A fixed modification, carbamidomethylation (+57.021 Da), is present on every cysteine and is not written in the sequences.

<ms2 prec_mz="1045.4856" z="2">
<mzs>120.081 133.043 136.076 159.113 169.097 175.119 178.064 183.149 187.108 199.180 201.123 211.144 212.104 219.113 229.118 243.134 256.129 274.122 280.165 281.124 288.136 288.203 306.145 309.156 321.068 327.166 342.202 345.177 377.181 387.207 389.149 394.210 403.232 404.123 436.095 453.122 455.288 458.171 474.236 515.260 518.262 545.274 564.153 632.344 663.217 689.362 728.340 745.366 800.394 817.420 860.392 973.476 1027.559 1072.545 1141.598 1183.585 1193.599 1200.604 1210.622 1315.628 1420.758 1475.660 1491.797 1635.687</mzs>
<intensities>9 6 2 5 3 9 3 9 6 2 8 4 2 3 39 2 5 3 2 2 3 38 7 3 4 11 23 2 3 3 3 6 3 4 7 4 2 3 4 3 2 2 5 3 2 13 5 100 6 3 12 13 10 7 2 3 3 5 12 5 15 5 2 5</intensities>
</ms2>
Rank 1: VELLCCDQVLDPNMDLR [99%]
PTMs: only the fixed ones
Formula: C86H144N24O30S3
Theoretical neutral mass: 2088.9642 Da
Error: -3.6 ppm
Share of listed intensity explained: 64%
Bonds covered: 13 of 16
Neutral mass: 2088.957 Da
Identified fragments: {"745.366": "y6+", "229.118": "b2+", "288.203": "y2+", "342.202": "b3+", "973.476": "y8+", "860.392": "y7+", "175.119": "y1+", "201.123": "a2+", "436.095": "CCD internal", "1072.545": "y9+", "133.043": "immonium C(cam)", "1475.660": "y12+", "1200.604": "y10+", "564.153": "CCDQ internal", "1635.687": "y13+", "1315.628": "y11+", "728.340": "y6-NH3+", "321.068": "CC internal", "404.123": "CDQ internal", "403.232": "y3+", "1183.585": "y10-NH3+", "458.171": "DPNM internal", "274.122": "LC internal", "387.207": "LLC internal", "455.288": "b4+", "212.104": "PN internal", "243.134": "EL internal"}

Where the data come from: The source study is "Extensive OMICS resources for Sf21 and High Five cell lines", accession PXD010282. Organisms in this study: Spodoptera frugiperda and Trichoplusia ni. Peptides were produced with trypsin as the protease. Processing: isotope clusters collapsed and converted to charge 1; other peaks left as measured.